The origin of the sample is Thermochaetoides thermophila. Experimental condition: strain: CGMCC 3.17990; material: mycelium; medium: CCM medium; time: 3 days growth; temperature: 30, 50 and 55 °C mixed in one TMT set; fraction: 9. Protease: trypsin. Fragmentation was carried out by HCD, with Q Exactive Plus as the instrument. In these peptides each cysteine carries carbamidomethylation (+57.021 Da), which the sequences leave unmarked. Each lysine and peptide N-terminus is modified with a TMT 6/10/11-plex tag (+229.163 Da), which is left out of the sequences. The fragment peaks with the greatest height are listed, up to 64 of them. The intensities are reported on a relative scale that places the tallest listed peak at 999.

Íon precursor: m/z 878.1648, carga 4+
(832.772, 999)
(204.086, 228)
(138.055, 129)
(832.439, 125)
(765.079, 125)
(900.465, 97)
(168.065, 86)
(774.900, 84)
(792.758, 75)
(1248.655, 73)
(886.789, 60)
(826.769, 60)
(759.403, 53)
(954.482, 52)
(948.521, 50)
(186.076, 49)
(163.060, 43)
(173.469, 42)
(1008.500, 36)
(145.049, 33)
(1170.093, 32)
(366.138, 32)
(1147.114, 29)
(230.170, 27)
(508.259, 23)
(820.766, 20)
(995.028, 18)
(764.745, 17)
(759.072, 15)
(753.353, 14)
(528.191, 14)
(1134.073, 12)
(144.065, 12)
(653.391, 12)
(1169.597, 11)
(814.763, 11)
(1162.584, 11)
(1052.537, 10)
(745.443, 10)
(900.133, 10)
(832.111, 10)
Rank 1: YDSSASSTYKPN(HexNAc2Hex5)GTK, very likely
Modifications: an N-glycan of composition HexNAc2Hex5 on N12
Precursor mass error: -3.8 ppm
Bonds covered: 3 of 14
Protein match: Aspartic-type endopeptidase-like protein (CTHT_0016370, G0S288)
Residues: 128-142
Taxon: Chaetomium thermophilum
Residues whose order the peaks leave open: Y1-D2, S3-A5, S6-K10, P11-K15
Fragment matches:
(832.772, 999) (Y1³⁺)
(204.086, 228) (oxonium HexNAc)
(138.055, 129) (oxonium HexNAc fragment)
(832.439, 125) (?)
(765.079, 125) (Y0³⁺)
(900.465, 97) (Y2³⁺)
(168.065, 86) (oxonium HexNAc-2H2O)
(774.900, 84) (b10²⁺)
(792.758, 75) (?)
(1248.655, 73) (Y1²⁺)
(886.789, 60) (?)
(826.769, 60) (?)
(759.403, 53) (?)
(954.482, 52) (Y3³⁺)
(948.521, 50) (?)
(186.076, 49) (oxonium HexNAc-H2O)
(163.060, 43) (?)
(173.469, 42) (?)
(1008.500, 36) (Y4³⁺)
(145.049, 33) (?)
(1170.093, 32) (?)
(366.138, 32) (oxonium HexHexNAc)
(1147.114, 29) (Y0²⁺)
(230.170, 27) (tag ion)
(508.259, 23) (b2)
(820.766, 20) (?)
(995.028, 18) (?)
(764.745, 17) (?)
(759.072, 15) (?)
(753.353, 14) (b5)
(528.191, 14) (oxonium Hex2HexNAc)
(1134.073, 12) (?)
(144.065, 12) (oxonium HexNAc fragment)
(653.391, 12) (?)
(1169.597, 11) (?)
(814.763, 11) (?)
(1162.584, 11) (?)
(1052.537, 10) (?)
(745.443, 10) (y5)
(900.133, 10) (?)
(832.111, 10) (?)